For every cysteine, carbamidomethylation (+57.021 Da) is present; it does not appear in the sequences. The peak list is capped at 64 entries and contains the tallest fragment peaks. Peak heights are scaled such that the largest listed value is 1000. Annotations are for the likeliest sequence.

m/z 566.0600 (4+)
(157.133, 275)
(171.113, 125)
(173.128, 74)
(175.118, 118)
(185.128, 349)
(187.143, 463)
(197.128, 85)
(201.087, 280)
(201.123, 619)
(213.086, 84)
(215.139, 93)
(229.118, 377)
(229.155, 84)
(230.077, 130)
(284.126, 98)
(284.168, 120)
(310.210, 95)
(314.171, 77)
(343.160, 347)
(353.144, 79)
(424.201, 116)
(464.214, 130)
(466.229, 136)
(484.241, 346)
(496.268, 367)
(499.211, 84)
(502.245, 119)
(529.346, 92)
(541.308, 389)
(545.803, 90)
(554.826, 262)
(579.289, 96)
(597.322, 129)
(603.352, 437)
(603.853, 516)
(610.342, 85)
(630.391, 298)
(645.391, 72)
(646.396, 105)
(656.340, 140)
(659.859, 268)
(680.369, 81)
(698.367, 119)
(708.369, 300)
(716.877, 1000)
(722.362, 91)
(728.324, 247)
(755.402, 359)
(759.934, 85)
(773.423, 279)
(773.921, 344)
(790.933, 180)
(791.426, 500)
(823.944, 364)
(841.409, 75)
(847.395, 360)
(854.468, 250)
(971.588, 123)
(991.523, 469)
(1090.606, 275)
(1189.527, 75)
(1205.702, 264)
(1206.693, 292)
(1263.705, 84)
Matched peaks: y2 284.168 | y5 541.308 | y6 656.340 | y7 755.402 | y8 854.468 | y9 991.523 | y9^2+ 496.268 | y10 1090.606 | y10^2+ 545.803 | y12^2+ 659.859 | y13^2+ 716.877 | y14^2+ 773.423 | y15^2+ 823.944 | b2 185.128 | b3 314.171 | b5 502.245 | y13-NH3^2+ 708.369 | b5-H2O 484.241 | b6-H2O 597.322 | b7-H2O 698.367 | a2 157.133 | GL internal 171.113 | SI-CO internal 173.128 | IT-CO internal 187.143 | IT-H2O internal 197.128 | AE internal 201.087 | SI internal 201.123 | IT internal 215.139 | DI internal 229.118 | ND internal 230.077 | IND internal 343.160 | y14^2+ 13C 773.921
Call: IAETSITINDIVHVVDSGLHK (very strong)
Molecular formula: C99H165N27O33
Monoisotopic mass: 2260.2063 Da
Matched intensity: 62%
Protein's organism: Homo sapiens
Neutral mass: 2260.211 Da

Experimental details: Derived from Homo sapiens. Conditions of this sample: material: cultured cells; medium: RPMI 1640 with 10% fetal calf serum. Ions fragmented via HCD.